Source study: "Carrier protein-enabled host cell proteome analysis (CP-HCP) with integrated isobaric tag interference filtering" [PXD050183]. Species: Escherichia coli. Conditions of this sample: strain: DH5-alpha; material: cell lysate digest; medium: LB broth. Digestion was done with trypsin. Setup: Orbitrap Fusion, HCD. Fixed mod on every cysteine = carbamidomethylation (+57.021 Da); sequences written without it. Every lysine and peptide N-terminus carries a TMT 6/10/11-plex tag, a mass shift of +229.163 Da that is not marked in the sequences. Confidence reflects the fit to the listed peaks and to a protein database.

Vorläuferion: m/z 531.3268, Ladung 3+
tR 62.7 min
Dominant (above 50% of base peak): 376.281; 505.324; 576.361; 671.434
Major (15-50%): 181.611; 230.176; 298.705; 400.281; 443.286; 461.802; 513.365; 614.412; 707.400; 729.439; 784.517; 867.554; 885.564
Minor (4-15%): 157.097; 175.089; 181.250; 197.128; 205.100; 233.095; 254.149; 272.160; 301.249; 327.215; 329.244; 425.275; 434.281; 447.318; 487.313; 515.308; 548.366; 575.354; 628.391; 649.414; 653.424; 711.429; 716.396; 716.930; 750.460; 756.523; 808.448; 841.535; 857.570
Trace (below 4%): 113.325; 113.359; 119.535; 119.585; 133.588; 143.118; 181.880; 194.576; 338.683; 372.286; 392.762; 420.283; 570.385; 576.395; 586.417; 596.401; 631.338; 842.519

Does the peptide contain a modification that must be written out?
Modifications to report: none.

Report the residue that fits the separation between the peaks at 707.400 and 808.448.
Between the peaks lies a gap of 101.048, matching threonine (T), for which the residue mass is 101.048.

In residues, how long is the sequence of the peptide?
The peptide has 11 residues.

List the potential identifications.
VALTGLTMAEK, 0.99

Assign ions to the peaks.
301.249 a1; 329.244 b1; 372.286 a2; 376.281 y1; 400.281 b2; 487.313 y2-H2O; 505.324 y2; 513.365 b3; 576.361 y3; 586.417 a4; 596.401 b4-H2O; 614.412 b4; 653.424 b5-H2O; 671.434 b5; 707.400 y4; 756.523 a6; 784.517 b6; 808.448 y5; 857.570 a7; 867.554 b7-H2O; 885.564 b7

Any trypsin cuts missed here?
None present.

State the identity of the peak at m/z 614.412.
It is b4 at m/z 614.412: the first 4 residues (VALT), charge 1+.

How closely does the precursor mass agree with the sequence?
Calculation gives m/z 531.3213, hence an error of +10.4 ppm.

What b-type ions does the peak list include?
b1, b2, b3, b4, b5, b6 and b7.